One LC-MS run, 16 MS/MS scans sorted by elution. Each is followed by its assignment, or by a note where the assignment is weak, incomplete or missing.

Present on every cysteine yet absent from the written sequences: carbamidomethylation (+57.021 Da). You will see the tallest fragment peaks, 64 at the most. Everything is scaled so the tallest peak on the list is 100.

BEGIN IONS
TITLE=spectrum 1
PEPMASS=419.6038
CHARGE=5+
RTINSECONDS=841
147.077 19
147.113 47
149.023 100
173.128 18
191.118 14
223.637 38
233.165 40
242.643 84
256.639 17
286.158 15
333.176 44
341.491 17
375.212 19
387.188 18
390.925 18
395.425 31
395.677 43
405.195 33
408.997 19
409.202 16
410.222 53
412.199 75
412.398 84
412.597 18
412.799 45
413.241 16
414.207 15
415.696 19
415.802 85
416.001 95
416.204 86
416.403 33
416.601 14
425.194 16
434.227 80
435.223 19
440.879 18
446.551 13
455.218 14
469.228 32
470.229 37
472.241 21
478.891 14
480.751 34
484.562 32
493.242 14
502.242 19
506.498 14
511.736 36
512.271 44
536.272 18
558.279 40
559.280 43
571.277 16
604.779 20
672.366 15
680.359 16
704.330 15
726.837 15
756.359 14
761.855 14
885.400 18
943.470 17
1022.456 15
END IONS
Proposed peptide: AFRHSSSLGQHENAHTGEK selected as M+1
Match probability: 0.90
Elemental formula: C87H133N31O30
Backbone bonds with an ion: 14 of 18
Organism: Homo sapiens
Explained peaks:
m/z 147.113: y1
m/z 333.176: y3
m/z 434.227: y4
m/z 571.277: y5
m/z 756.359: y7
m/z 885.400: y8
m/z 1022.456: y9
m/z 511.736: y9++
m/z 341.491: y9+++
m/z 440.879: y12+++
m/z 704.330: y13++
m/z 405.195: y18^5
m/z 375.212: b3
m/z 512.271: b4
m/z 256.639: b4++
m/z 387.188: b7++
m/z 943.470: b9
m/z 472.241: b9++
m/z 536.272: b10++
m/z 446.551: b12+++
m/z 484.562: b13+++
m/z 761.855: b14++
m/z 191.118: a2
m/z 415.802: p-H2O^5
m/z 416.001: p-NH3^5
m/z 416.204: p-NH3^5 isotope
m/z 416.403: p-NH3^5 2nd isotope
m/z 416.601: p-NH3^5 3rd isotope

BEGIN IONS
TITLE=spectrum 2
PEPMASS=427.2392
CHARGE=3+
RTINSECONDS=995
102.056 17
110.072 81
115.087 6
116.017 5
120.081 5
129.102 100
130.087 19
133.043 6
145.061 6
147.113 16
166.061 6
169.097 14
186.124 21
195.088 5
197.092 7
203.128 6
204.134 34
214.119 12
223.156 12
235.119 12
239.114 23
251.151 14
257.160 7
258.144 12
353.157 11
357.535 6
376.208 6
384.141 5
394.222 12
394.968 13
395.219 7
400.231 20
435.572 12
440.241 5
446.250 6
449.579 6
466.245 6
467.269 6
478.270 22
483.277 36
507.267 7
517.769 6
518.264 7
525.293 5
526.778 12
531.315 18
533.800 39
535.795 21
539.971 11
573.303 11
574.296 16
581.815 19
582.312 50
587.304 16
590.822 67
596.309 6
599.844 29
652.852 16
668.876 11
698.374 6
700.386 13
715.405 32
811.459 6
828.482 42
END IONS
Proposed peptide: VNTHLFRHQK
Match probability: 0.99
Elemental formula: C57H90N20O14
Backbone bonds with an ion: 6 of 9
Organism: Homo sapiens
Explained peaks:
m/z 147.113: y1
m/z 715.405: y5
m/z 828.482: y6
m/z 483.277: y7++
m/z 533.800: y8++
m/z 590.822: y9++
m/z 214.119: b2
m/z 129.102: y1-H2O
m/z 130.087: y1-NH3
m/z 257.160: y2-H2O
m/z 258.144: y2-NH3
m/z 394.222: y3-H2O
m/z 698.374: y5-NH3
m/z 811.459: y6-NH3
m/z 581.815: y9-H2O++
m/z 582.312: y9-NH3++
m/z 197.092: b2-NH3
m/z 186.124: a2
m/z 223.156: HL-CO internal
m/z 239.114: TH internal
m/z 251.151: HL internal
m/z 353.157: NTH internal
m/z 466.245: NTHL internal
m/z 110.072: imm H
m/z 120.081: imm F

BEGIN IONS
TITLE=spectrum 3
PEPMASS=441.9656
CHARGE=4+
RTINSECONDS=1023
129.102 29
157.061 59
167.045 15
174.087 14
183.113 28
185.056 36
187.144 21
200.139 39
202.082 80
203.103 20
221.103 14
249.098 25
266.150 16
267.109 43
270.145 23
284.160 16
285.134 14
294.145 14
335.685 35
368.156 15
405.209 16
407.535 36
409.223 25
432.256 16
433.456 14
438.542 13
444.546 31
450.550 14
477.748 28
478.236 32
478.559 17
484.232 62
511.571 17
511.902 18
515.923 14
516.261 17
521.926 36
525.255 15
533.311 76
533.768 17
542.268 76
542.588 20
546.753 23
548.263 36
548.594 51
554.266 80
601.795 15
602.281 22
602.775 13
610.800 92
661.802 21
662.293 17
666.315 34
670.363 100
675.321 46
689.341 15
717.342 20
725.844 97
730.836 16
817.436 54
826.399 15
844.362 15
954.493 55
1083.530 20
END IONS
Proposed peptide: SNLTEHEHFHTREK
Match probability: 0.99
Elemental formula: C75H113N25O25
Backbone bonds with an ion: 9 of 13
Organism: Homo sapiens
Explained peaks:
m/z 432.256: y3
m/z 670.363: y5
m/z 335.685: y5++
m/z 817.436: y6
m/z 409.223: y6++
m/z 954.493: y7
m/z 477.748: y7++
m/z 1083.530: y8
m/z 542.268: y8++
m/z 610.800: y9++
m/z 407.535: y9+++
m/z 675.321: y10++
m/z 450.550: y10+++
m/z 725.844: y11++
m/z 484.232: y11+++
m/z 521.926: y12+++
m/z 202.082: b2
m/z 129.102: y1-H2O
m/z 601.795: y9-H2O++
m/z 602.281: y9-NH3++
m/z 666.315: y10-H2O++
m/z 185.056: b2-NH3
m/z 174.087: a2
m/z 249.098: EH-H2O internal
m/z 267.109: EH internal
m/z 285.134: HF internal
m/z 368.156: TEH internal

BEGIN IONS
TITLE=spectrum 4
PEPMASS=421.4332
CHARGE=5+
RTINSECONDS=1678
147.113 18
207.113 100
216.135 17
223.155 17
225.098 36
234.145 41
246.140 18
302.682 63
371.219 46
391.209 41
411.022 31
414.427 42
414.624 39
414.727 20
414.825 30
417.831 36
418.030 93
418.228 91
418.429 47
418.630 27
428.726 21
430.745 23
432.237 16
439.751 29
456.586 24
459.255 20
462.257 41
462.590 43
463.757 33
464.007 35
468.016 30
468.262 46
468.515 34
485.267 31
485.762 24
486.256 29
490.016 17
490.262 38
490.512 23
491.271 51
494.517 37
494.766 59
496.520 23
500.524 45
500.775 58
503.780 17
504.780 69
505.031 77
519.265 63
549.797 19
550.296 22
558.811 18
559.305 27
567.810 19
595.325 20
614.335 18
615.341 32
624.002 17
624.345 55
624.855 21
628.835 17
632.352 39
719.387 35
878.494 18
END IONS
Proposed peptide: SFRQLSHLQQHTRIHSK
Match probability: 0.99
Elemental formula: C91H147N33O25
Backbone bonds with an ion: 11 of 16
Organism: Homo sapiens
Explained peaks:
m/z 147.113: y1
m/z 234.145: y2
m/z 371.219: y6++
m/z 878.494: y7
m/z 439.751: y7++
m/z 503.780: y8++
m/z 567.810: y9++
m/z 462.257: y11+++
m/z 491.271: y12+++
m/z 391.209: b3
m/z 519.265: b4
m/z 632.352: b5
m/z 719.387: b6
m/z 428.726: b7++
m/z 485.267: b8++
m/z 624.002: b15+++
m/z 216.135: y2-H2O
m/z 430.745: y7-H2O++
m/z 615.341: y10-H2O++
m/z 614.335: b5-H2O
m/z 207.113: a2
m/z 417.831: p-H2O^5
m/z 418.030: p-NH3^5
m/z 225.098: SH internal
m/z 432.237: FRQ internal
m/z 418.228: p-NH3^5 isotope
m/z 418.429: p-NH3^5 2nd isotope
m/z 418.630: p-NH3^5 3rd isotope
m/z 462.590: y11+++ isotope

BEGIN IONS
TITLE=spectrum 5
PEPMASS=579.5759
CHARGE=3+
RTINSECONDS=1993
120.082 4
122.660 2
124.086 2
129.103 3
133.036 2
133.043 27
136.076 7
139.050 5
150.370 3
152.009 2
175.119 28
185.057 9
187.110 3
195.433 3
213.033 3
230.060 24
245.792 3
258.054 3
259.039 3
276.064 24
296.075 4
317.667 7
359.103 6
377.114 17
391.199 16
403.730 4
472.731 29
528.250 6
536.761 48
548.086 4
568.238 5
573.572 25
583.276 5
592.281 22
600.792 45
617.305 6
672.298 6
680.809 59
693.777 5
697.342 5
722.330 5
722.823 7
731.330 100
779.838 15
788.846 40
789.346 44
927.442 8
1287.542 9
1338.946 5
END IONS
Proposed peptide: CDTCQQYFSRTDR
Match probability: 0.99
Elemental formula: C69H105N23O26S2
Backbone bonds with an ion: 8 of 12
Organism: Homo sapiens
Explained peaks:
m/z 175.119: y1
m/z 317.667: y5++
m/z 472.731: y7++
m/z 536.761: y8++
m/z 600.792: y9++
m/z 680.809: y10++
m/z 731.330: y11++
m/z 788.846: y12++
m/z 276.064: b2
m/z 377.114: b3
m/z 617.305: y5-NH3
m/z 528.250: y8-NH3++
m/z 592.281: y9-NH3++
m/z 672.298: y10-NH3++
m/z 722.330: y11-H2O++
m/z 722.823: y11-NH3++
m/z 779.838: y12-H2O++
m/z 258.054: b2-H2O
m/z 359.103: b3-H2O
m/z 133.043: a1
m/z 573.572: p-H2O+++
m/z 120.082: imm F
m/z 136.076: imm Y
m/z 789.346: y12++ isotope

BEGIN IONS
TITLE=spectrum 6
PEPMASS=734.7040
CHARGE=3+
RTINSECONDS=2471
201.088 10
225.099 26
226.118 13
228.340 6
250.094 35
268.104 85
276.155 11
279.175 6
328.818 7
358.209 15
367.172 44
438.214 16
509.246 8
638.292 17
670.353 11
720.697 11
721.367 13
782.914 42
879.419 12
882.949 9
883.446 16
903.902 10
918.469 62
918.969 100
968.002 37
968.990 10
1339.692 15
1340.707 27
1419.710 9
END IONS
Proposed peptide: [Carbamyl]-SHVAAEPQPGPSRALENAAEK
Match probability: 0.90
Elemental formula: C92H148N30O33
Backbone bonds with an ion: 7 of 20
Organism: Homo sapiens
Explained peaks:
m/z 276.155: y2
m/z 1339.692: y13
m/z 670.353: y13++
m/z 782.914: y15++
m/z 882.949: y17++
m/z 918.469: y18++
m/z 968.002: y19++
m/z 268.104: b2
m/z 367.172: b3
m/z 438.214: b4
m/z 509.246: b5
m/z 638.292: b6
m/z 250.094: b2-H2O
m/z 201.088: AE internal
m/z 226.118: PQ internal
m/z 883.446: y17++ isotope
m/z 918.969: y18++ isotope

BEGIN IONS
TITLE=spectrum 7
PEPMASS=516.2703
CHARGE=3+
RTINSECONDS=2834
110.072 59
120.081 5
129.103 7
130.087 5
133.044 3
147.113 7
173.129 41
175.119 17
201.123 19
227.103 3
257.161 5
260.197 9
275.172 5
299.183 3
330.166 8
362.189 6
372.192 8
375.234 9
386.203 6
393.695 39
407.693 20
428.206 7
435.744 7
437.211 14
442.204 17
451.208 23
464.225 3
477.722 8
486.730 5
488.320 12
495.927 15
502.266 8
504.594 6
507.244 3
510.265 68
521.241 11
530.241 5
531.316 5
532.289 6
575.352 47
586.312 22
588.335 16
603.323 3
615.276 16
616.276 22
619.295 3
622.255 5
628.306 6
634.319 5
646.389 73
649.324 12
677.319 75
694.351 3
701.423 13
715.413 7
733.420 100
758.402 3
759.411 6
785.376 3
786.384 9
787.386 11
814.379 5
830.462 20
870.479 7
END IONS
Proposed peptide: [Carbamyl]-VRFACHSASLTVR
Match probability: 0.99
Elemental formula: C65H107N23O19S
Backbone bonds with an ion: 8 of 12
Organism: Homo sapiens
Explained peaks:
m/z 175.119: y1
m/z 375.234: y3
m/z 488.320: y4
m/z 575.352: y5
m/z 646.389: y6
m/z 733.420: y7
m/z 870.479: y8
m/z 435.744: y8++
m/z 299.183: b2
m/z 677.319: b5
m/z 814.379: b6
m/z 407.693: b6++
m/z 451.208: b7++
m/z 486.730: b8++
m/z 530.241: b9++
m/z 257.161: y2-NH3
m/z 715.413: y7-H2O
m/z 507.244: y9-NH3++
m/z 694.351: y12-NH3++
m/z 442.204: b7-H2O++
m/z 477.722: b8-H2O++
m/z 521.241: b9-H2O++
m/z 628.306: b11-H2O++
m/z 649.324: a5
m/z 786.384: a6
m/z 510.265: p-H2O+++
m/z 173.129: SL-CO internal
m/z 201.123: SL internal
m/z 110.072: imm H
m/z 120.081: imm F
m/z 133.044: imm C(cam)

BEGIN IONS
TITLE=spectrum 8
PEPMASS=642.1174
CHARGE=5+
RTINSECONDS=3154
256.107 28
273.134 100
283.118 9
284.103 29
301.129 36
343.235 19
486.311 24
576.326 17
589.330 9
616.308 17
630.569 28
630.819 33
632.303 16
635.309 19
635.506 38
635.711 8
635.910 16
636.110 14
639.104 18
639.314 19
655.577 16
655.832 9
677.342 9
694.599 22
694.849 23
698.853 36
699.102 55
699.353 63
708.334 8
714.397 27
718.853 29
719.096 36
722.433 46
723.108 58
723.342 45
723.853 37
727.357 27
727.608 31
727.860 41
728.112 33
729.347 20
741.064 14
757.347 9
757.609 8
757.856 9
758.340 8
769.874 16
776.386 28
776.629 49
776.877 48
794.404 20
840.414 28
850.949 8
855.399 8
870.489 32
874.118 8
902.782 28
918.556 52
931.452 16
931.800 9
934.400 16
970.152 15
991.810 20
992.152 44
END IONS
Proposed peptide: NWNSSVPRSSDFEDSAHLMQPVHNKPVK
Match probability: 0.90
Elemental formula: C139H212N42O44S
Backbone bonds with an ion: 9 of 27
Organism: Homo sapiens
Explained peaks:
m/z 343.235: y3
m/z 722.433: y6
m/z 918.556: y8
m/z 589.330: y10++
m/z 714.397: y12++
m/z 850.949: y15++
m/z 840.414: y22+++
m/z 931.452: y25+++
m/z 301.129: b2
m/z 283.118: b2-H2O
m/z 284.103: b2-NH3
m/z 273.134: a2
m/z 576.326: PVHNK internal

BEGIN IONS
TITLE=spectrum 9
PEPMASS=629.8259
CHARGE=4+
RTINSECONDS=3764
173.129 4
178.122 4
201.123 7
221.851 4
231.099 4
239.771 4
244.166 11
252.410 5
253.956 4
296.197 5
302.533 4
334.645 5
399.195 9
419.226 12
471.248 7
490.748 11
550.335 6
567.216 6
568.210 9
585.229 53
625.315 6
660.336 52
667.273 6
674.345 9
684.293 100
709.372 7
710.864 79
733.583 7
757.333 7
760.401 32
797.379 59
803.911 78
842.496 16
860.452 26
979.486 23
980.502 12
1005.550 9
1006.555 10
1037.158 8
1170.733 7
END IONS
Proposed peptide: [Carbamyl]-HSSTEVLLSVTGEQYGRPISGQK
Match probability: 0.90
Elemental formula: C107H174N32O38
Backbone bonds with an ion: 10 of 22
Organism: Homo sapiens
Explained peaks:
m/z 419.226: y4
m/z 842.496: y8
m/z 1005.550: y9
m/z 660.336: y12++
m/z 710.864: y13++
m/z 760.401: y14++
m/z 803.911: y15++
m/z 860.452: y16++
m/z 585.229: b5
m/z 684.293: b6
m/z 797.379: b7
m/z 399.195: b7++
m/z 567.216: b5-H2O
m/z 979.486: b9-H2O
m/z 625.315: p-H2O++++
m/z 173.129: LS-CO internal
m/z 201.123: LS internal
m/z 231.099: TE internal
m/z 1006.555: y9 isotope

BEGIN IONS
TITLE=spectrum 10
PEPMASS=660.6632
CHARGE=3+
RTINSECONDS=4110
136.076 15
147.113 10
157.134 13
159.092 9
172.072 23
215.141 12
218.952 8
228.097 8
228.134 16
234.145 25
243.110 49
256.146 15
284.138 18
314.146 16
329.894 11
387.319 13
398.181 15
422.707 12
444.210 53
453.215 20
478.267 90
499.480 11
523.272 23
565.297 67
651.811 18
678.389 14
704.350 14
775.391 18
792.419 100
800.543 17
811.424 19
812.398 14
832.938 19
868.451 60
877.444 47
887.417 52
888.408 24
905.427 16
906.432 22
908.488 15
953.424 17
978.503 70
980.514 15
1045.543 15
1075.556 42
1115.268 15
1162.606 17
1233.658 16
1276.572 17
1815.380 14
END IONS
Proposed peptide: [Carbamyl]-ALGSHHTASPWNLSPFSK
Match probability: 0.99
Elemental formula: C89H130N26O26
Backbone bonds with an ion: 9 of 17
Organism: Homo sapiens
Explained peaks:
m/z 147.113: y1
m/z 234.145: y2
m/z 478.267: y4
m/z 565.297: y5
m/z 678.389: y6
m/z 792.419: y7
m/z 978.503: y8
m/z 1075.556: y9
m/z 228.134: b2
m/z 905.427: b9
m/z 453.215: b9++
m/z 775.391: y7-NH3
m/z 887.417: b9-H2O
m/z 444.210: b9-H2O++
m/z 256.146: PW-CO internal
m/z 284.138: PW internal
m/z 398.181: PWN internal
m/z 159.092: imm W

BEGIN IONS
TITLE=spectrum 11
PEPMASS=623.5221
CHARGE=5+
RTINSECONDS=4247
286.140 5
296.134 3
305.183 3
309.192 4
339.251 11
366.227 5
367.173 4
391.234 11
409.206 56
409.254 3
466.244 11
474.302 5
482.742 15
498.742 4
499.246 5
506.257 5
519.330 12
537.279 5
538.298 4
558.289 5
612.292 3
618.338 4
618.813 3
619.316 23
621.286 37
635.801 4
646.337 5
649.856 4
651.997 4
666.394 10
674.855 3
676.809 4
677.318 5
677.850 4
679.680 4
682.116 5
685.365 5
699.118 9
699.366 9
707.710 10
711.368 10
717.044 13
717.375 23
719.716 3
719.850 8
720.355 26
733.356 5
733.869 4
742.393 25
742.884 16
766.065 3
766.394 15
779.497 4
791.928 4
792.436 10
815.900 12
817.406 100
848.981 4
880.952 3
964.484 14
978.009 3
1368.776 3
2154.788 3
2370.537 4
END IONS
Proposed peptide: HASAVASKEDSWTLFKPPPVFPVDNSSAK selected as M+1
Match probability: 0.90
Elemental formula: C142H214N36O43
Backbone bonds with an ion: 14 of 28
Organism: Homo sapiens
Explained peaks:
m/z 305.183: y3
m/z 506.257: y5
m/z 621.286: y6
m/z 720.355: y7
m/z 817.406: y8
m/z 409.206: y8++
m/z 964.484: y9
m/z 482.742: y9++
m/z 677.850: y13++
m/z 296.134: b3
m/z 367.173: b4
m/z 466.244: b5
m/z 537.279: b6
m/z 498.742: b10++
m/z 815.900: b15++
m/z 619.316: b17+++
m/z 717.044: b20+++
m/z 766.065: b21+++
m/z 676.809: b13-H2O++
m/z 733.356: b14-H2O++
m/z 391.234: PPPV internal
m/z 499.246: b10++ isotope
m/z 717.375: b20+++ isotope
m/z 766.394: b21+++ isotope

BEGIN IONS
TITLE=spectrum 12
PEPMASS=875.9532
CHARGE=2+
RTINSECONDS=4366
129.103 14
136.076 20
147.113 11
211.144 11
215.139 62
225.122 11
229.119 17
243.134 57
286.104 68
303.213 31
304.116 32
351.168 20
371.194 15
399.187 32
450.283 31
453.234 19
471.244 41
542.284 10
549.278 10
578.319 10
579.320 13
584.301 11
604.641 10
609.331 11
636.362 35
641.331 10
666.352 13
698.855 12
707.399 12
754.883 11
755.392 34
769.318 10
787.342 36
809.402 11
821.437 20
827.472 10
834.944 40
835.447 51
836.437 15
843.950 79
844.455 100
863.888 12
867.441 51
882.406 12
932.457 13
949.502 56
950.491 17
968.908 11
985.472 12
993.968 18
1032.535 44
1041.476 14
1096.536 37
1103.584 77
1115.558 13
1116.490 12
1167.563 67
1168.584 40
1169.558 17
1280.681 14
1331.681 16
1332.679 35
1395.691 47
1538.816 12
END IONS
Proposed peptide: ELLDLAM[Oxidation]QNAWFRK
Match probability: 0.99
Elemental formula: C79H123N21O22S
Backbone bonds with an ion: 12 of 13
Organism: Homo sapiens
Explained peaks:
m/z 147.113: y1
m/z 303.213: y2
m/z 450.283: y3
m/z 636.362: y4
m/z 707.399: y5
m/z 821.437: y6
m/z 949.502: y7
m/z 1096.536: y8
m/z 1167.563: y9
m/z 584.301: y9++
m/z 1280.681: y10
m/z 1395.691: y11
m/z 754.883: y12++
m/z 243.134: b2
m/z 471.244: b4
m/z 1115.558: b10
m/z 129.103: y1-H2O
m/z 932.457: y7-NH3
m/z 1032.535: y8-CH4SO
m/z 1331.681: y11-CH4SO
m/z 225.122: b2-H2O
m/z 453.234: b4-H2O
m/z 215.139: a2
m/z 843.950: p-CH4SO++
m/z 867.441: p-NH3++
m/z 844.455: p-CH4SO++ isotope

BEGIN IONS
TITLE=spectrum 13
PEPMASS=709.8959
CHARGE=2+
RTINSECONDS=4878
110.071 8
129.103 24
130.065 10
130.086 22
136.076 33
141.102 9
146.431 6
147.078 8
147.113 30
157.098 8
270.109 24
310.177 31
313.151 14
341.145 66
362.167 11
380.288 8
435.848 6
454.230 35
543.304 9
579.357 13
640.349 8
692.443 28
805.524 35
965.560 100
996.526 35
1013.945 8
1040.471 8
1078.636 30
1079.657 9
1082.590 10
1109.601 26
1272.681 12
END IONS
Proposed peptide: [Gln->pyro-Glu]-QSAALCLLRLYK
Match probability: 0.99
Elemental formula: C64H107N17O17S
Backbone bonds with an ion: 9 of 11
Organism: Homo sapiens
Explained peaks:
m/z 147.113: y1
m/z 310.177: y2
m/z 579.357: y4
m/z 692.443: y5
m/z 805.524: y6
m/z 965.560: y7
m/z 1078.636: y8
m/z 270.109: b3
m/z 341.145: b4
m/z 454.230: b5
m/z 996.526: b9
m/z 1109.601: b10
m/z 1272.681: b11
m/z 129.103: y1-H2O
m/z 130.086: y1-NH3
m/z 313.151: a4
m/z 543.304: CLLR internal
m/z 136.076: imm Y

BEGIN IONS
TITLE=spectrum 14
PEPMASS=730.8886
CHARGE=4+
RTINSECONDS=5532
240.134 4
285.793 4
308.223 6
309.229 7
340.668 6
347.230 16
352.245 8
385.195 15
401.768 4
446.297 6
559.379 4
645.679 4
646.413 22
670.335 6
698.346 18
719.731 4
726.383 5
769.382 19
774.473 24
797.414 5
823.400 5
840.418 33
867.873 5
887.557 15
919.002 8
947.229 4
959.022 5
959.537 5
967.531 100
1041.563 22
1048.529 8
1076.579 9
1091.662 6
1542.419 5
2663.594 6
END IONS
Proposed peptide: [Carbamyl]-KEPAASAAAFPSQRTSWGFLQSLVSIK
Match probability: 0.90
Elemental formula: C132H206N36O39
Backbone bonds with an ion: 11 of 26
Organism: Homo sapiens
Explained peaks:
m/z 347.230: y3
m/z 446.297: y4
m/z 559.379: y5
m/z 646.413: y6
m/z 774.473: y7
m/z 887.557: y8
m/z 919.002: y16++
m/z 967.531: y17++
m/z 1076.579: y19++
m/z 698.346: b7
m/z 769.382: b8
m/z 385.195: b8++
m/z 840.418: b9
m/z 959.022: y17-NH3++
m/z 340.668: b7-H2O++
m/z 823.400: b9-NH3
m/z 726.383: p-H2O++++
m/z 240.134: PAA internal

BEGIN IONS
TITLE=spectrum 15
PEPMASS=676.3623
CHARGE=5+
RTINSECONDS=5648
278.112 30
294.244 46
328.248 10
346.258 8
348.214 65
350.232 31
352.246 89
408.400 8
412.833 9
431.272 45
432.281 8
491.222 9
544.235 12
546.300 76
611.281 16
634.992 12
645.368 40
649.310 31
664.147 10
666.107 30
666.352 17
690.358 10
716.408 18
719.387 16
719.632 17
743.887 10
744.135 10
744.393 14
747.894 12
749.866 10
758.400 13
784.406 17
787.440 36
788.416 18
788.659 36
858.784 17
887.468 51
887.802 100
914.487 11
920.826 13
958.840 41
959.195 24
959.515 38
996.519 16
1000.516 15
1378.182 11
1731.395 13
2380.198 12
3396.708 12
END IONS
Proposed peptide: LLYNNVSNFGRLASTLVHLGEYQAAVDGARK selected as M+1
Match probability: 0.75
Explained peaks:
m/z 431.272: y4
m/z 546.300: y5
m/z 645.368: y6
m/z 716.408: y7
m/z 787.440: y8
m/z 914.487: y17++
m/z 887.468: y25+++
m/z 996.519: y28+++
m/z 887.802: b24+++
m/z 491.222: YNNV internal

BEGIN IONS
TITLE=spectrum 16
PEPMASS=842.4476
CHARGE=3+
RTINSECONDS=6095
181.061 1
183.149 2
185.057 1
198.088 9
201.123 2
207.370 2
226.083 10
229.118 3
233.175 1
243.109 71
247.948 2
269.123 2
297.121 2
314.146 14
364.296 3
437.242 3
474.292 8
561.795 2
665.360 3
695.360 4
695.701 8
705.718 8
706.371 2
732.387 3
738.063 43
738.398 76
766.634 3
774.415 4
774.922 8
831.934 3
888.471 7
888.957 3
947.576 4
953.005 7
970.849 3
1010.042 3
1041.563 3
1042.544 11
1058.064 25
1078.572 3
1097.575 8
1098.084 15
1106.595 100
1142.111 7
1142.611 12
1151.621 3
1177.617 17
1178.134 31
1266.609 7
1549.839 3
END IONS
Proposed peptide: [Carbamyl]-QAAPPIELDAVWEDIRERFVK
Match probability: 0.90
Elemental formula: C114H177N31O34
Backbone bonds with an ion: 9 of 20
Organism: Homo sapiens
Explained peaks:
m/z 947.576: y7
m/z 474.292: y7++
m/z 774.415: y12++
m/z 831.934: y13++
m/z 888.471: y14++
m/z 953.005: y15++
m/z 1058.064: y17++
m/z 1106.595: y18++
m/z 738.063: y18+++
m/z 1142.111: y19++
m/z 1177.617: y20++
m/z 243.109: b2
m/z 314.146: b3
m/z 1097.575: y18-H2O++
m/z 1098.084: y18-NH3++
m/z 226.083: b2-NH3
m/z 297.121: b3-NH3
m/z 201.123: LD-CO internal
m/z 229.118: LD internal
m/z 437.242: PPIE internal
m/z 738.398: y18+++ isotope
m/z 1142.611: y19++ isotope

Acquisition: The sample comes from Homo sapiens. Conditions of this sample: strain: U2OS; extract: His10-SUMO-2 conjugate purification (denaturing). The digesting enzyme was trypsin. The fragmentation method was HCD.